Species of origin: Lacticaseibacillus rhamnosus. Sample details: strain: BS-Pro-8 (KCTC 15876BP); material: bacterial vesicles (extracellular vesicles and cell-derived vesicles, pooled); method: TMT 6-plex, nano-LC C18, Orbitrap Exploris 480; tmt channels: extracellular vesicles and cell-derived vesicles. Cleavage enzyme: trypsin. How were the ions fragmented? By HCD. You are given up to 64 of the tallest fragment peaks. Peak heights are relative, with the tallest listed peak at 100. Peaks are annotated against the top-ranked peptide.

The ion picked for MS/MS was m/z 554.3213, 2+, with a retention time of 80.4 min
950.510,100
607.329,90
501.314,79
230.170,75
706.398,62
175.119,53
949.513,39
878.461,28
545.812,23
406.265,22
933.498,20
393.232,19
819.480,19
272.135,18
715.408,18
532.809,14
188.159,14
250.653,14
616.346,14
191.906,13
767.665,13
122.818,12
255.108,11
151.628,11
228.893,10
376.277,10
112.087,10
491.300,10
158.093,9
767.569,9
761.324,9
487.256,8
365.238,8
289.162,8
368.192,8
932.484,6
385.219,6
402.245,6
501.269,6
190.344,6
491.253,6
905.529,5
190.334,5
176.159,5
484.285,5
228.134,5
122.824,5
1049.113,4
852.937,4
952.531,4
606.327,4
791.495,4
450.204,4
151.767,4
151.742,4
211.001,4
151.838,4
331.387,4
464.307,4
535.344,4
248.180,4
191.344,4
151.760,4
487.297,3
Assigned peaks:
ion	m/z
y1 +R	175.119
y2 +N	289.162
y3 +L	402.245
y4 +V	501.314
y5 +D	616.346
y6 +V	715.408
b1 +[+229.1629]-Y	393.232
b3 +VD	607.329
b4 +V	706.398
b5 +L	819.480
y1-NH3	158.093
y2-NH3	272.135
y3-NH3	385.219
y4-NH3	484.285
a1	365.238
a2	464.307
p-NH3++	545.812
internal LN	228.134
R-NH3 immonium	112.087
tag ion	230.170
Proposed sequence: [+229.1629]-YVDVLNR (0.99)
Chemical formula: C47[13C]4H83N12[15N]O14; Share of listed intensity explained: 52%; Bonds covered: 6 of 6